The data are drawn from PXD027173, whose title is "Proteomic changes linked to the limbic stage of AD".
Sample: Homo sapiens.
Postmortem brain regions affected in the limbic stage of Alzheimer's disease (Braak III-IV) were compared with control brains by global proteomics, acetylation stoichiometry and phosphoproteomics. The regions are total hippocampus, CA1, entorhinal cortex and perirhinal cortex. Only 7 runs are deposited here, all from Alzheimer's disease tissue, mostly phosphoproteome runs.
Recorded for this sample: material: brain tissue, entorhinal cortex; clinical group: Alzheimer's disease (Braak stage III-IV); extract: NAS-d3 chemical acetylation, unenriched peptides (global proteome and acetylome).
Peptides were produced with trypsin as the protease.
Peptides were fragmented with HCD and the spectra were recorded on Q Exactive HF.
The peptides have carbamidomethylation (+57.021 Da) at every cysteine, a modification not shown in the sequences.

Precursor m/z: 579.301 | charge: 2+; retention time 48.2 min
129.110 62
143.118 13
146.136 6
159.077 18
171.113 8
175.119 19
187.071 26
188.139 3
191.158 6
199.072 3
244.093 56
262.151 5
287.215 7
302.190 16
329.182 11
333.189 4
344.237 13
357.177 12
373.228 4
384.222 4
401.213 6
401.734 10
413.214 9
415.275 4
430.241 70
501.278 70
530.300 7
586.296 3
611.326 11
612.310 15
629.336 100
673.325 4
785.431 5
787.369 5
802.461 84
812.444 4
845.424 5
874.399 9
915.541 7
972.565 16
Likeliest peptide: GLLSNSGQPER (prob. 95%)
Modifications: none | Formula: C47H80N16O18 | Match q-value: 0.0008 | Termini: one end was not made by the enzyme
Interpreted peaks:
129.110 62 unknown
143.118 13 a2
146.136 6 unknown
159.077 18 unknown
171.113 8 b2
175.119 19 y1
187.071 26 unknown
188.139 3 unknown
191.158 6 unknown
199.072 3 unknown
244.093 56 unknown
262.151 5 unknown
287.215 7 unknown
302.190 16 unknown
329.182 11 unknown
333.189 4 unknown
344.237 13 unknown
357.177 12 unknown
373.228 4 unknown
384.222 4 unknown
401.213 6 y3
401.734 10 unknown
413.214 9 unknown
415.275 4 unknown
430.241 70 unknown
501.278 70 unknown
530.300 7 unknown
586.296 3 y5
611.326 11 unknown
612.310 15 unknown
629.336 100 unknown
673.325 4 y6
785.431 5 unknown
787.369 5 y7
802.461 84 unknown
812.444 4 unknown
845.424 5 unknown
874.399 9 y8
915.541 7 unknown
972.565 16 unknown